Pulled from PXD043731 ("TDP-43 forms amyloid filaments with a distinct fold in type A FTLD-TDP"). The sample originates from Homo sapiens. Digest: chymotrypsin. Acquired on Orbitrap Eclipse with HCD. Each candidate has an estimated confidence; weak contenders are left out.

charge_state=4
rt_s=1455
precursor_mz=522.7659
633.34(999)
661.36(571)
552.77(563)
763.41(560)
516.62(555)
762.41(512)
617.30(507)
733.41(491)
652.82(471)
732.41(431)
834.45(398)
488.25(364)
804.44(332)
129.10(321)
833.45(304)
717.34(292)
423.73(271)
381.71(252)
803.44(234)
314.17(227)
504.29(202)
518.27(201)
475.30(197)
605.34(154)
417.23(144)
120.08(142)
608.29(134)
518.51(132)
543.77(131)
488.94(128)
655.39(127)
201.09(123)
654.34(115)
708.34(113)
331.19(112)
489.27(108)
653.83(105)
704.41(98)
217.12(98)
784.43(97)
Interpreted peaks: 518.27 -> y5, 423.73 -> y8(2+) +ATR, 488.25 -> y9(2+) +E, 552.77 -> y10(2+) +E, 617.30 -> y11(2+) +E, 652.82 -> y12(2+) +A, 717.34 -> y13(2+) +E, 655.39 -> b5, 784.43 -> b6 +E, 543.77 -> y10-H2O(2+), 608.29 -> y11-H2O(2+), 708.34 -> y13-H2O(2+), 518.51 -> prec-NH3(4+)
Rank 1: KRQLEEAEEEATRANASR (90%)
Calculated mass: 2087.0356 Da; Bond coverage: 7 of 17; Protein match: Myosin-10 (MYH10, P35580)